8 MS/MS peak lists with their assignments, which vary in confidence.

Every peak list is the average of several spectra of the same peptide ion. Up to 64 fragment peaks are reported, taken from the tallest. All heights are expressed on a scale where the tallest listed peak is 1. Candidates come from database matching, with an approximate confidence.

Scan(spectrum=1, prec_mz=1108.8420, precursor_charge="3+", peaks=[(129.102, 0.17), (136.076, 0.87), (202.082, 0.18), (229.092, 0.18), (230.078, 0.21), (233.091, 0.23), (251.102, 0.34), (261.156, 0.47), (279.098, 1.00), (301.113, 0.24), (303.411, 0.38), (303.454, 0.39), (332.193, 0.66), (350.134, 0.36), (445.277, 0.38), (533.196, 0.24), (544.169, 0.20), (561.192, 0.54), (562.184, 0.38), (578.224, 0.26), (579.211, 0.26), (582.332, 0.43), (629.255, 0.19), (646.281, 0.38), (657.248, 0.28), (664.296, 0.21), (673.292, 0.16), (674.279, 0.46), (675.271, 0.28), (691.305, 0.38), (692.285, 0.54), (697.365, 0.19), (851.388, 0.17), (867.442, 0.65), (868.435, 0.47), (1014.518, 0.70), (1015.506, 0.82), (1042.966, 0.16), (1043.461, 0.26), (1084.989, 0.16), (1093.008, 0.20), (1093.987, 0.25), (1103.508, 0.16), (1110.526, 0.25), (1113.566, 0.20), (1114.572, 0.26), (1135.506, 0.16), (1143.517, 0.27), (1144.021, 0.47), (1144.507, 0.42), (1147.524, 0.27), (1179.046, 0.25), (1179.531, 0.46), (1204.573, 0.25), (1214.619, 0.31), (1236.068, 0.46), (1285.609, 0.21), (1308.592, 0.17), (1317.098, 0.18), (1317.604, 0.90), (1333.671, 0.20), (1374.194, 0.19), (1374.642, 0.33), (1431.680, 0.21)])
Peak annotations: 261.156 [y2 +NK]; 332.193 [y3 +A]; 445.277 [y4 +I]; 582.332 [y5 +H]; 697.365 [y6 +N[+0.9840]]; 868.435 [y8 +GN]; 1015.506 [y9 +F]; 1114.572 [y10 +V]; 1042.966 [y18++]; 1144.021 [y20++ +TT]; 1179.531 [y21++ +A]; 1236.068 [y22++ +L]; 1317.604 [y23++ +Y]; 1374.194 [y24++ +I]; 279.098 [b2 +YD]; 350.134 [b3 +A]; 578.224 [b5 +NN]; 691.305 [b6 +I]; 129.102 [y1-H2O]; 851.388 [y8-NH3]; 1084.989 [y19-NH3++]; 1135.506 [y20-NH3++]; 1147.524 [y21-CH4SO++]; 1285.609 [y23-CH4SO++]; 1308.592 [y23-H2O++]; 561.192 [b5-NH3]; 673.292 [b6-H2O]; 674.279 [b6-NH3]; 251.102 [a2]; 202.082 [int. NN[+0.9840]-CO]; 229.092 [int. NN]; 230.078 [int. NN[+0.9840]]; 301.113 [int. DAN]; 136.076 [Y immonium]; 675.271 [b6-NH3 isotope]; 1043.461 [y18++ isotope]; 1144.507 [y20++ isotope]
Possible peptides:
* YDANNIYLATTYSETQNM[+15.9949]TVFGNN[+0.9840]HIANK (confidence 65%)
* YDANNIYLATTYSETQN[+0.9840]M[+15.9949]TVFGNNHIANK (confidence 30%)
These differ only in where the modification sits.

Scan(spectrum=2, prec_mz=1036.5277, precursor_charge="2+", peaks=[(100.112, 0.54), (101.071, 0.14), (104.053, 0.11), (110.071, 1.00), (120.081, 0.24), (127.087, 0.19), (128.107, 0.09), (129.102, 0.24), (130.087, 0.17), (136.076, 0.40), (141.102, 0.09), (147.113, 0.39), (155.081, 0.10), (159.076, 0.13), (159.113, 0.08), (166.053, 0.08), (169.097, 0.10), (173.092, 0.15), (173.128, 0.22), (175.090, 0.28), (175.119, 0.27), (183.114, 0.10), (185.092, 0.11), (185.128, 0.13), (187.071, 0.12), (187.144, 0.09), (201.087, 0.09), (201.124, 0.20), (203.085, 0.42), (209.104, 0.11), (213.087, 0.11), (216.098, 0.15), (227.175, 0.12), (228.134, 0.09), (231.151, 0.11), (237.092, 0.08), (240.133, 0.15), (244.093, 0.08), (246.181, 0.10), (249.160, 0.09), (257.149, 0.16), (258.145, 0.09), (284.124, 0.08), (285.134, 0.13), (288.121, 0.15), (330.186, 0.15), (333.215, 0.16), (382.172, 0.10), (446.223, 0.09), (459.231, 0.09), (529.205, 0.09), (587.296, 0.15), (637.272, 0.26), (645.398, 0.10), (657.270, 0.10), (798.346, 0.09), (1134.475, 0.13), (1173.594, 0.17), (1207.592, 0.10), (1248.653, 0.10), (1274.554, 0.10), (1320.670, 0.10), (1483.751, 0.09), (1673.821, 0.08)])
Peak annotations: 147.113 [y1 +K]; 246.181 [y2 +V]; 333.215 [y3 +S]; 645.398 [y6 +QLA]; 1173.594 [y10]; 203.085 [b2 +AM]; 330.186 [b3 +I[+14.0157]]; 459.231 [b4 +E]; 587.296 [b6 +AG]; 129.102 [y1-H2O]; 130.087 [y1-NH3]; 175.090 [a2]; 240.133 [int. ASV-H2O]; 258.145 [int. ASV]; 529.205 [int. HFED]; 101.071 [Q immonium]; 104.053 [M immonium]; 110.071 [H immonium]; 120.081 [F immonium]
Possible peptides:
* AMI[+14.0157]EAGAAAVHFEDQLASVK (confidence 90%)
Mods: methylation on I3
Calculated monoisotopic mass: 2071.0408 Da
From protein: Isocitrate lyase (aceA, P0A9G6)

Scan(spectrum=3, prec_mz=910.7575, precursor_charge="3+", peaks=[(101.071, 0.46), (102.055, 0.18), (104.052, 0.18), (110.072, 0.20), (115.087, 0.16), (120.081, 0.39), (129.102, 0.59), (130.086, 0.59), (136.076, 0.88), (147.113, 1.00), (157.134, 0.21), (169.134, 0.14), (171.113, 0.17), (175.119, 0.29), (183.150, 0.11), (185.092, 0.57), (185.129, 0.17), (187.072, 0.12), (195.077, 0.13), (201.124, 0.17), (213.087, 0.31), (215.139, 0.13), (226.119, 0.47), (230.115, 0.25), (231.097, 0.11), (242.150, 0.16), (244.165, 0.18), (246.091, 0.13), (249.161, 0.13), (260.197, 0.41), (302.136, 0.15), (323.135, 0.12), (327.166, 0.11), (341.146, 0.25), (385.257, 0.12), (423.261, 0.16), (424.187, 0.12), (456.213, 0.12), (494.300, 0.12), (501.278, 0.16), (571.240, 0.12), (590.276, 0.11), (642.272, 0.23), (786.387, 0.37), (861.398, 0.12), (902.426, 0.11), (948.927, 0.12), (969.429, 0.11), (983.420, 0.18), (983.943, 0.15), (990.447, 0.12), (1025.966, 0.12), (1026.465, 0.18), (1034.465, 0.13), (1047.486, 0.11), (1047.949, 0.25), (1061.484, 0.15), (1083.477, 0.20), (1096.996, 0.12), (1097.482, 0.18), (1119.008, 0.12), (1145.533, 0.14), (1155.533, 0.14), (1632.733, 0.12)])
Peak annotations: 147.113 [y1 +K]; 260.197 [y2 +I]; 423.261 [y3 +Y]; 494.300 [y4 +A]; 1632.733 [y16]; 213.087 [b2 +DP]; 341.146 [b3 +Q]; 571.240 [b5 +TE]; 642.272 [b6 +A]; 129.102 [y1-H2O]; 130.086 [y1-NH3]; 195.077 [b2-H2O]; 323.135 [b3-H2O]; 424.187 [b4-H2O]; 185.092 [a2]; 302.136 [int. TEA]; 327.166 [int. PQT]; 456.213 [int. PQTE]; 101.071 [Q immonium]; 102.055 [E immonium]; 104.052 [M immonium]; 136.076 [Y immonium]
Possible peptides:
* DPQTEAIVMIGEIGGSAEEEAAAYIK and a potassium ion in place of a proton (+37.956 Da), position not fixed by the fragments (confidence 90%)
From protein: Succinate--CoA ligase [ADP-forming] subunit alpha (sucD, P0AGE9)

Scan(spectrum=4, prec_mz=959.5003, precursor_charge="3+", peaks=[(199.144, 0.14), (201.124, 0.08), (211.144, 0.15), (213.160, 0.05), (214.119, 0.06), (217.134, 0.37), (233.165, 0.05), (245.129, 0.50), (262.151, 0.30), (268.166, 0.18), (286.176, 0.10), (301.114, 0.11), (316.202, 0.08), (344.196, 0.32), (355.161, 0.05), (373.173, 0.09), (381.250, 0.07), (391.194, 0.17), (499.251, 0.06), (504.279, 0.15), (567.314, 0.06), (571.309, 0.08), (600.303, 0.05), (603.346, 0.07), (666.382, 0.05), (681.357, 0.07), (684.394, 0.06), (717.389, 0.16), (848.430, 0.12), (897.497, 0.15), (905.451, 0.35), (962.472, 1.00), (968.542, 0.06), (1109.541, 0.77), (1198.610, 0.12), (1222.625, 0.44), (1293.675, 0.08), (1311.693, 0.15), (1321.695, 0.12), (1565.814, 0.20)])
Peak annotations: 262.151 [y2 +SR]; 391.194 [y3 +E]; 504.279 [y4 +L]; 603.346 [y5 +V]; 717.389 [y6 +N]; 848.430 [y7 +M]; 905.451 [y8 +G]; 962.472 [y9 +G]; 1109.541 [y10 +F]; 1222.625 [y11 +L]; 1321.695 [y12 +V]; 1565.814 [y14 +PF]; 199.144 [b2 +VV]; 286.176 [b3 +S]; 571.309 [b6 +IGD]; 684.394 [b7 +I]; 897.497 [b9 +NV]; 968.542 [b10 +A]; 268.166 [b3-H2O]; 381.250 [b4-H2O]; 666.382 [b7-H2O]; 1293.675 [b13-H2O]; 201.124 [int. SI]; 211.144 [int. LP]; 213.160 [int. VL]; 214.119 [int. NV]; 217.134 [int. PF-CO]; 245.129 [int. PF]; 344.196 [int. PFV]; 373.173 [int. SIGD]
Possible peptides:
* VVSIGDINVAN[+0.9840]DLPFVLFGGMNVLESR (confidence 98%)
Mods: deamidation on N11
Calculated monoisotopic mass: 2875.4790 Da
From protein: 2-dehydro-3-deoxyphosphooctonate aldolase (kdsA, P0A715)

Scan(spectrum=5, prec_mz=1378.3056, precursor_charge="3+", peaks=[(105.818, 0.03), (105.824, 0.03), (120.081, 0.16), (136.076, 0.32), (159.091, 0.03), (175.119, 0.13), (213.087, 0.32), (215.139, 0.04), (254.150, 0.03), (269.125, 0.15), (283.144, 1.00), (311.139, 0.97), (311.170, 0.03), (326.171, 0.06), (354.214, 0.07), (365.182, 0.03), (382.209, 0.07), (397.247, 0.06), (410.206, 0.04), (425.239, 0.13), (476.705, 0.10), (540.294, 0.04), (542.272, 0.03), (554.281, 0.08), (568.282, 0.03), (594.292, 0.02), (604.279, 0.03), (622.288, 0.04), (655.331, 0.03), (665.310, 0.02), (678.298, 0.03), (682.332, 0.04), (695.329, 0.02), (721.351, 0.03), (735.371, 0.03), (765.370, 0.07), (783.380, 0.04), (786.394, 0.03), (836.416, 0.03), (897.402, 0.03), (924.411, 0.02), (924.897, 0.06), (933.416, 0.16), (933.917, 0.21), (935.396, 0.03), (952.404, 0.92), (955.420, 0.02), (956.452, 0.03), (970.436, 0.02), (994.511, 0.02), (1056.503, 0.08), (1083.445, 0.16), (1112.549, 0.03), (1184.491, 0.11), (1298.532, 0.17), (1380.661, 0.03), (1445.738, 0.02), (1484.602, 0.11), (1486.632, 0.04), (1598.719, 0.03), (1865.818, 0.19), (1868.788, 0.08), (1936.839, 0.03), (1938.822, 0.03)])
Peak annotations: 175.119 [y1 +R]; 542.272 [y4 +THE]; 695.329 [y5 +H[+15.9949]]; 952.404 [y7 +PC[+57.0215]]; 476.705 [y7++]; 1083.445 [y8 +M]; 1184.491 [y9 +T]; 1298.532 [y10 +N]; 1484.602 [y11 +W]; 1865.818 [y15]; 933.416 [y15++]; 1936.839 [y16 +A]; 311.139 [b2 +YF]; 410.206 [b3 +V]; 622.288 [b5 +PD]; 721.351 [b6 +V]; 678.298 [y5-NH3]; 924.411 [y15-H2O++]; 924.897 [y15-NH3++]; 604.279 [b5-H2O]; 283.144 [a2]; 382.209 [a3]; 594.292 [a5]; 213.087 [int. PD]; 215.139 [int. LT]; 269.125 [int. PGN]; 425.239 [int. PDVL]; 554.281 [int. PDVLE]; 568.282 [int. PGNLW]; 655.331 [int. PDVLET]; 682.332 [int. PGNLWN]; 120.081 [F immonium]; 136.076 [Y immonium]; 159.091 [W immonium]; 933.917 [y15++ isotope]
Possible peptides:
* YFVPDVLETC[+57.0215]QLSMGLTELAPGNLWNTMPC[+57.0215]H[+15.9949]THER (confidence 80%)
* YFVPDVLETC[+57.0215]QLSMGLTELAPGNLWNTMPC[+57.0215]HTH[+15.9949]ER (confidence 5%)
* something unlisted (confidence 15%)
These differ only in where the modification sits.
From protein: 4-deoxy-L-threo-5-hexosulose-uronate ketol-isomerase (kduI, Q46938)

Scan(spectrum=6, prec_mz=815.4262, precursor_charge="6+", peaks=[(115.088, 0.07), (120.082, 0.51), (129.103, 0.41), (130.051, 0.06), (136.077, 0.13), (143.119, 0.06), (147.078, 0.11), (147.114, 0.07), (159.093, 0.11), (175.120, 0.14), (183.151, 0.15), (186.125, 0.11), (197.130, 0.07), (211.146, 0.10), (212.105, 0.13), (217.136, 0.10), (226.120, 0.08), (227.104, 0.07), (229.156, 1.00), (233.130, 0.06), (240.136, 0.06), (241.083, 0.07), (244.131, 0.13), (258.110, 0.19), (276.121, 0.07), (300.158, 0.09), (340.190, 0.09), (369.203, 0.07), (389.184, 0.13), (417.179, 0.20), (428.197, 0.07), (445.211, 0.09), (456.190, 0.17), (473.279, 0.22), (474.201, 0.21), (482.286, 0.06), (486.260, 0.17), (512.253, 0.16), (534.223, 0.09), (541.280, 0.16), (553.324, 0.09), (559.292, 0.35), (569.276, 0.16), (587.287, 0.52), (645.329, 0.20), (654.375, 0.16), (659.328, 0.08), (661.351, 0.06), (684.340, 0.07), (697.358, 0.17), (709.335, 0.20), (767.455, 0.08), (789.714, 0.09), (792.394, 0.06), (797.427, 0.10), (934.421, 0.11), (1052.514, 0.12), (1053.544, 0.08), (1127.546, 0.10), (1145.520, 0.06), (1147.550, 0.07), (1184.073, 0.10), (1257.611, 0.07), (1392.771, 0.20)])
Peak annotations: 175.120 [y1 +R]; 369.203 [y3 +GH]; 482.286 [y4 +I]; 553.324 [y5 +A]; 654.375 [y6 +T]; 767.455 [y7 +L]; 1392.771 [y13]; 1184.073 [b23++]; 789.714 [b23+++]; 1257.611 [b24++ +F]; 120.082 [F immonium]; 159.093 [W immonium]
Possible peptides:
* WKM[+15.9949]DGNKQEAALGAGAAHSEALNFIVN[+0.9840]TILAQKPELSAQLTAIGHR (confidence 30%)
* WKM[+15.9949]DGN[+0.9840]KQEAALGAGAAHSEALNFIVNTILAQKPELSAQLTAIGHR (confidence 15%)
* WKM[+15.9949]DGNKQEAALGAGAAHSEALN[+0.9840]FIVNTILAQKPELSAQLTAIGHR (confidence 5%)
* something unlisted (confidence 50%)
These differ only in where the modification sits.

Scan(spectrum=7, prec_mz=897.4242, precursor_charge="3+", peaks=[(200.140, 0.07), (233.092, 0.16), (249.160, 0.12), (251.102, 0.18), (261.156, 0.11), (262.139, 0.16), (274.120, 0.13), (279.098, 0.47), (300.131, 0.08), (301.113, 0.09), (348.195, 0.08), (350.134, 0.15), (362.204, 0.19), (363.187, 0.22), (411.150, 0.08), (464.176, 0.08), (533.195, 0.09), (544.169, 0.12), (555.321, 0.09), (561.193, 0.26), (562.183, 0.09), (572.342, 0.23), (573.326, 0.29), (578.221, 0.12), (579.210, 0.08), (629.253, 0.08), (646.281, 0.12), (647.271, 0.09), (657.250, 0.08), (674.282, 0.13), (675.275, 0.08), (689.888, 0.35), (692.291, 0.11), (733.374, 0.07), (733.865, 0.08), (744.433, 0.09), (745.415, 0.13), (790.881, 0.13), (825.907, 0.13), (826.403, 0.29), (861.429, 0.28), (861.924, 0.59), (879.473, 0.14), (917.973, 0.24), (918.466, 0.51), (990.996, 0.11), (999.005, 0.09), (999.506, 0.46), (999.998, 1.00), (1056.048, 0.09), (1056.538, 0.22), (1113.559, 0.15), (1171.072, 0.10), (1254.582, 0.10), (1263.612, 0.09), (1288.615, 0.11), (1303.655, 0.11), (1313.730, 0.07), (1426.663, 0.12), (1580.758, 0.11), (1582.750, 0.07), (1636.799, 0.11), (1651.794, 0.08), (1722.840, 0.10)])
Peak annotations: 262.139 [y2 +N[+0.9840]K]; 363.187 [y3 +T]; 573.326 [y5 +PI]; 745.415 [y7 +AT]; 1303.655 [y12]; 733.865 [y13++ +Y]; 1580.758 [y14 +N]; 790.881 [y14++]; 1651.794 [y15 +A]; 826.403 [y15++]; 1722.840 [y16 +A]; 861.924 [y16++]; 918.466 [y17++ +L]; 999.998 [y18++ +Y]; 1056.538 [y19++ +I]; 1113.559 [y20++ +N]; 1171.072 [y21++ +N[+0.9840]]; 279.098 [b2 +YD]; 350.134 [b3 +A]; 579.210 [b5 +N[+0.9840]N]; 692.291 [b6 +I]; 555.321 [y5-H2O]; 999.506 [y9-NH3]; 990.996 [y18-H2O++]; 561.193 [b5-H2O]; 562.183 [b5-NH3]; 674.282 [b6-H2O]; 675.275 [b6-NH3]; 251.102 [a2]; 301.113 [int. AN[+0.9840]N]; 348.195 [int. YLA]; 464.176 [int. NYGE]
Possible peptides:
* YDAN[+0.9840]NIYLAANYGETRN[+0.9840]ATPITN[+0.9840]K (confidence 60%)
* YDANN[+0.9840]IYLAANYGETRN[+0.9840]ATPITN[+0.9840]K (confidence 30%)
These differ only in where the modification sits.
From protein: Outer membrane porin F (ompF, P02931)

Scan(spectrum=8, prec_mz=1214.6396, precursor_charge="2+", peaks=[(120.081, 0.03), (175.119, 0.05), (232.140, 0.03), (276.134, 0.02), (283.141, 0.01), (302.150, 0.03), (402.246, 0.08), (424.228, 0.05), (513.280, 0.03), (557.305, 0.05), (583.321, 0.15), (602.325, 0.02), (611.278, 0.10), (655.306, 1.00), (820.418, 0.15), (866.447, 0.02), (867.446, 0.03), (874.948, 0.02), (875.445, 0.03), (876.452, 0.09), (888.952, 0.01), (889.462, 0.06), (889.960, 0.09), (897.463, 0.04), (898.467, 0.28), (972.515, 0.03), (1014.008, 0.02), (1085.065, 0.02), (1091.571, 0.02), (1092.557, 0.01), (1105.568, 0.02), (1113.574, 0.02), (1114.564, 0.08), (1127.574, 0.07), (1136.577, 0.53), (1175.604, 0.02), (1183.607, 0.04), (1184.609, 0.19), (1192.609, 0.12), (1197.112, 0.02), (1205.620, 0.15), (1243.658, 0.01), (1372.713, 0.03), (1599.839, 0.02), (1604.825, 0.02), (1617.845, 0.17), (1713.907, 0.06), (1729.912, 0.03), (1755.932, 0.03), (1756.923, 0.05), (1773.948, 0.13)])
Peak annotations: 175.119 [y1 +R]; 232.140 [y2 +G]; 402.246 [y4 +GI]; 602.325 [y6 +AE]; 1243.658 [y12]; 513.280 [y5-H2O]; 302.150 [b3-H2O]; 1205.620 [precursor-H2O++]; 120.081 [F immonium]
Possible peptides:
* ATFVVD[+43.9898]PQGIIQAIEVTAEGIGR (confidence 90%)
Mods: carboxylation on D6
Calculated monoisotopic mass: 2427.2646 Da
From protein: Alkyl hydroperoxide reductase C (ahpC, P0AE08)

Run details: The sample originates from Escherichia coli. Fragmented using HCD.